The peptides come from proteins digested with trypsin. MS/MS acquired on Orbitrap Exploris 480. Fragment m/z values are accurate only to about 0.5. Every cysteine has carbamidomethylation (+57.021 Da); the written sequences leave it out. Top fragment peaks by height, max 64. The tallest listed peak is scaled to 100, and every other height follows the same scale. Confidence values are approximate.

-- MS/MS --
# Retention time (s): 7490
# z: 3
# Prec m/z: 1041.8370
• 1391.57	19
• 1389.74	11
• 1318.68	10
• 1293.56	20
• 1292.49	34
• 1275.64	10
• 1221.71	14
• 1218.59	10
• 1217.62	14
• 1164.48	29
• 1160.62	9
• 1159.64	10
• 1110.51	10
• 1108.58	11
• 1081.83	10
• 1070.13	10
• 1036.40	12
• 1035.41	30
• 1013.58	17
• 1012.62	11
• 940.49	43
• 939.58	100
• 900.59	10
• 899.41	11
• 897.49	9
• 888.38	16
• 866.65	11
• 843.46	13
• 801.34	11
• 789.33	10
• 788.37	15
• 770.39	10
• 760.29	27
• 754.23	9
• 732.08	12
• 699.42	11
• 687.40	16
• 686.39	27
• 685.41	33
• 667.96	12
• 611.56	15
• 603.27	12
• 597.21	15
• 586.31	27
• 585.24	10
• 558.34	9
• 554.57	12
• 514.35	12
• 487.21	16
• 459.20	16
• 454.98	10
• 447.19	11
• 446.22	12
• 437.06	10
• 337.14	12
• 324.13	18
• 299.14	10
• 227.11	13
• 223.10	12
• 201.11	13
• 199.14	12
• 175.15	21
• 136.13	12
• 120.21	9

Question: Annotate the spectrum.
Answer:
y1+: 175.15
y3+: 437.06
y4+: 597.21
y5+: 760.29
y6+: 888.38
y7+: 1035.41
y8+: 1164.48
y9+: 1292.49
y10+: 1391.57
y14++: 939.58
b3+: 299.14
b4+: 446.22
b8+: 788.37
y18-H2O++: 1159.64
b7-H2O+: 699.42
b8-H2O+: 770.39
imm(Y): 136.13
b8+ 13C: 789.33
y7+ 13C: 1036.40
y9+ 13C: 1293.56

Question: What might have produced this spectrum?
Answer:
- LGQFIASAPTLFPPEYVQEFQYCFDR 0.99